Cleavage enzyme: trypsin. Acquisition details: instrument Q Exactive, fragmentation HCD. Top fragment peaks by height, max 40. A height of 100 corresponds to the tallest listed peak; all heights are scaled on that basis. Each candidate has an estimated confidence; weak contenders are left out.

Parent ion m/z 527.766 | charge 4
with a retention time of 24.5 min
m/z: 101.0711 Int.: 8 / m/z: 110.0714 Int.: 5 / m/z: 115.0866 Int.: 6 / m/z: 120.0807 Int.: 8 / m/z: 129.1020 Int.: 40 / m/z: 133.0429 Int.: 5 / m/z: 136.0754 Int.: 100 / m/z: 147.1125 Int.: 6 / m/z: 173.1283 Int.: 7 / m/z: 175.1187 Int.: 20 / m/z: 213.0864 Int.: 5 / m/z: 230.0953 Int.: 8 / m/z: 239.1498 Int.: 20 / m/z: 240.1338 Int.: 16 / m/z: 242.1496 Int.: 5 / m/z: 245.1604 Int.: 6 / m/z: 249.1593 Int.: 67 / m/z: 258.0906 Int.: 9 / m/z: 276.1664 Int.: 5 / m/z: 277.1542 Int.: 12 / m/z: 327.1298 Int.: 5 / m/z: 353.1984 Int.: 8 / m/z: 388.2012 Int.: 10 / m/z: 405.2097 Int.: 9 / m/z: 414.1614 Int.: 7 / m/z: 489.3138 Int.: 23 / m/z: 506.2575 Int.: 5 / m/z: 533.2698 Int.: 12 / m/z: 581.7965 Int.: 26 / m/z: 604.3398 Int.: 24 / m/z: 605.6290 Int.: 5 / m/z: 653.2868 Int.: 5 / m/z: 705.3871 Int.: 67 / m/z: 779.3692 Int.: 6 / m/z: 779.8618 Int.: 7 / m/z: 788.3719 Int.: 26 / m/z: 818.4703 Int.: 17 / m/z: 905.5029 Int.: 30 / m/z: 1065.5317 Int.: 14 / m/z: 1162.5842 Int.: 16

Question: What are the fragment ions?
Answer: {"175.1187": "y1 +R", "489.3138": "y4 +SVK", "245.1604": "y4(2+)", "604.3398": "y5 +D", "705.3871": "y6 +T", "353.1984": "y6(2+)", "818.4703": "y7 +I", "905.5029": "y8 +S", "1065.5317": "y9 +C[Carbamidomethyl]", "533.2698": "y9(2+)", "1162.5842": "y10 +P", "581.7965": "y10(2+)", "388.2012": "y10(3+)", "788.3719": "y14(2+)", "277.1542": "b2 +YI", "405.2097": "b3 +Q", "779.3692": "y14-H2O(2+)", "779.8618": "y14-NH3(2+)", "249.1593": "a2", "213.0864": "PD internal", "230.0953": "PC[Carbamidomethyl]-CO internal", "242.1496": "IQ internal", "258.0906": "PC[Carbamidomethyl] internal", "327.1298": "PDN internal", "414.1614": "PDNS internal", "101.0711": "Imm-Q", "133.0429": "Imm-C(cam)", "136.0754": "Imm-Y"}

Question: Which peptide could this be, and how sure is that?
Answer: YIQKPDNSPC[Carbamidomethyl]SITDSVKR 0.99

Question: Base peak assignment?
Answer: You are looking at Imm-Y at m/z 136.0754, which corresponds to the immonium ion of tyrosine.

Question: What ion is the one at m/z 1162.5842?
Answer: Ion: y10. m/z: 1162.5842. Corresponds to the last 10 residues (PCSITDSVKR), charge 1+.

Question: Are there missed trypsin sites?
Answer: No cut occurred after K17, so the count is 1.